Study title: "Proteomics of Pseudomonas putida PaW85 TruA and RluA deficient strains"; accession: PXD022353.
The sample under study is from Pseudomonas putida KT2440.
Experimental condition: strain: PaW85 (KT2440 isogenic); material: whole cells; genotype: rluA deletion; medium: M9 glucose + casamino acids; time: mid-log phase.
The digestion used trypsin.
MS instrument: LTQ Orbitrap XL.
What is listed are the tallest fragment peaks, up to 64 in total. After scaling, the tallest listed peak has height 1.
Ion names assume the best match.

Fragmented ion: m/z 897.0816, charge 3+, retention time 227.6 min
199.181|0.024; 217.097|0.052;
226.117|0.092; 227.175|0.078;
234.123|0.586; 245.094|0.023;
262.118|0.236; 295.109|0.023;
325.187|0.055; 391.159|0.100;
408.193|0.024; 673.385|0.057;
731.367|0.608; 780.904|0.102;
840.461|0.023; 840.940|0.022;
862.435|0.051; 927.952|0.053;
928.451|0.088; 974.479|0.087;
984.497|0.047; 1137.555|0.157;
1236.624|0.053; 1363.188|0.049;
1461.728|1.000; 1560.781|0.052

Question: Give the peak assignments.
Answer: [(673.385, "y5"), (974.479, "y7 +WD"), (1137.555, "y8 +Y"), (1236.624, "y9 +V"), (1461.728, "y11 +PQ"), (731.367, "y11²⁺"), (1560.781, "y12 +V"), (780.904, "y12²⁺"), (862.435, "y13²⁺ +Y"), (927.952, "y14²⁺ +M"), (984.497, "y15²⁺ +L"), (262.118, "b2 +NF"), (391.159, "b3 +E"), (245.094, "b2-NH3"), (234.123, "a2"), (226.117, "internal-PQ"), (295.109, "internal-MY"), (325.187, "internal-VPQ"), (408.193, "internal-LMY"), (928.451, "y14²⁺ isotope")]

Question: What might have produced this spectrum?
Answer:
1. NFEDSELMYVPQVYWDLC[+57.0215]RPK (very high)